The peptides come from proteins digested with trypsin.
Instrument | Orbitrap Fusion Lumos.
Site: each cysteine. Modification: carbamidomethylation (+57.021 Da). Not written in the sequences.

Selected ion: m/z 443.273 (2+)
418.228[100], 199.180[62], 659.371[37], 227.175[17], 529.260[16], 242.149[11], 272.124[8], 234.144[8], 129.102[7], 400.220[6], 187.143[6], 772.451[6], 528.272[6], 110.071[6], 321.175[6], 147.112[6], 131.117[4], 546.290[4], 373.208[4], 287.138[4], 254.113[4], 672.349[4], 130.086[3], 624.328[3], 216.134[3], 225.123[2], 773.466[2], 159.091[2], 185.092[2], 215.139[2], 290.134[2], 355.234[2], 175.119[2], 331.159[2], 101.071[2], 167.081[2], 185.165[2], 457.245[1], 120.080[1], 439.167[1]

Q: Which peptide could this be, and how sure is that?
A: LILQPSSK
Certainty: high

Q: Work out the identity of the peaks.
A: 418.228 -> y4+, 199.180 -> a2+, 659.371 -> y6+, 227.175 -> b2+, 529.260 -> y5-NH3+, 242.149 -> LQ internal, 272.124 -> PSS internal, 234.144 -> y2+, 129.102 -> y1-H2O+, 400.220 -> y4-H2O+, 772.451 -> y7+, 528.272 -> y5-H2O+, 321.175 -> y3+, 147.112 -> y1+, 546.290 -> y5+, 254.113 -> PSS-H2O internal, 130.086 -> y1-NH3+, 216.134 -> y2-H2O+, 185.092 -> PS internal, 355.234 -> ILQ internal, 101.071 -> immonium Q, 167.081 -> PS-H2O internal

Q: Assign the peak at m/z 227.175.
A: The peak at m/z 227.175 is the ion b2+, which here means the first 2 residues (LI), charge 1+.

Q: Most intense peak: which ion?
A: The signal at m/z 418.228 corresponds to y4+, namely the last 4 residues (PSSK), charge 1+.

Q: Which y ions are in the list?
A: y1, y2, y3, y4, y5, y6 and y7.